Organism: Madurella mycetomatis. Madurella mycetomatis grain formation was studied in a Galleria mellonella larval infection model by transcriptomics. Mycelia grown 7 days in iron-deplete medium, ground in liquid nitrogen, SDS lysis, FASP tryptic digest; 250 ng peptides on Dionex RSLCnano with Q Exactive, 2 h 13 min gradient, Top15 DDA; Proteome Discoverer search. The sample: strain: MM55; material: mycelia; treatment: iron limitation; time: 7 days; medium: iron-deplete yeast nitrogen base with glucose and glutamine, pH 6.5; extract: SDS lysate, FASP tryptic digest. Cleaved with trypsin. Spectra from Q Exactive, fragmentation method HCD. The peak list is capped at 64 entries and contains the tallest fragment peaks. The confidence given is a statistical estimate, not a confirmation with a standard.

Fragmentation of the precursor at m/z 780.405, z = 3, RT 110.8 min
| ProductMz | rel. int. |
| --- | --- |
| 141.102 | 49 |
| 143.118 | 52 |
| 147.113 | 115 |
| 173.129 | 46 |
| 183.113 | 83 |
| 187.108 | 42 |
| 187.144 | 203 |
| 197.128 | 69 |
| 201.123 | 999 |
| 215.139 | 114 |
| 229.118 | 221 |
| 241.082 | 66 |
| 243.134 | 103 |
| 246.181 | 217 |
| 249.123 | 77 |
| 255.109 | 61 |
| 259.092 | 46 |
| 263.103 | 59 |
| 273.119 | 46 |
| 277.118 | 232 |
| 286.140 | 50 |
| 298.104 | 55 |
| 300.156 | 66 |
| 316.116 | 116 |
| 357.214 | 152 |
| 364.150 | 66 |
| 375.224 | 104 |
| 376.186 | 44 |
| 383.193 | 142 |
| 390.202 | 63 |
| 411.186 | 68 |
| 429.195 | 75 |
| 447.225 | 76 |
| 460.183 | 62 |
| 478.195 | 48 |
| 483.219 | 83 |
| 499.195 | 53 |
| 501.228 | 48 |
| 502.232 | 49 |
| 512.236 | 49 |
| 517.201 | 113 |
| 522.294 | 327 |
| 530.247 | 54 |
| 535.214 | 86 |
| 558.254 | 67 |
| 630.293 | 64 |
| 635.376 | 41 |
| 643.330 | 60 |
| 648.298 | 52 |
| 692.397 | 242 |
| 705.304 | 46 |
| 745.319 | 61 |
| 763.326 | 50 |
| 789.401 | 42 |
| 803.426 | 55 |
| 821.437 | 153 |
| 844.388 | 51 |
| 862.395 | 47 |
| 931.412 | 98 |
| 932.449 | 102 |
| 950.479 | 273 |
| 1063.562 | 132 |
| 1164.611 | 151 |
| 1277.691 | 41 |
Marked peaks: y1 at 147.113, y2 at 246.181, y3 at 375.224, y4 at 522.294, y5 at 635.376, y6 at 692.397, y7 at 821.437, y8 at 950.479, y9 at 1063.562, y10 at 1164.611, y11 at 1277.691, b2 at 229.118, b3 at 286.140, b6 at 501.228, b7 at 648.298, b8 at 763.326, b9 at 862.395, y3-H2O at 357.214, y7-H2O at 803.426, b6-H2O at 483.219, b7-H2O at 630.293, b8-H2O at 745.319, b9-H2O at 844.388, b10-H2O at 931.412, a2 at 201.123, internal VS at 187.108, internal LT-CO at 187.144, internal LT-H2O at 197.128, internal LT at 215.139, internal EE-H2O at 241.082, internal IE at 243.134, internal TF at 249.123, internal EE at 259.092, internal FD at 263.103, internal GGGT at 273.119, internal FE at 277.118, internal EEG-H2O at 298.104, internal EGI at 300.156, internal EEG at 316.116, internal TFD at 364.150, internal FEV at 376.186, internal IFE at 390.202, internal IEEG at 429.195, internal EGIF at 447.225
Candidate: DLGGGTFDVSLLTIEEGIFEVK - 0.99
Formula: C106H167N23O36
Theoretical neutral mass: 2338.1944 Da
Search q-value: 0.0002
From protein: Heat shock 70 kDa protein (MMYC01_202034, A0A175WDC7)
Observed mass: 2338.193 Da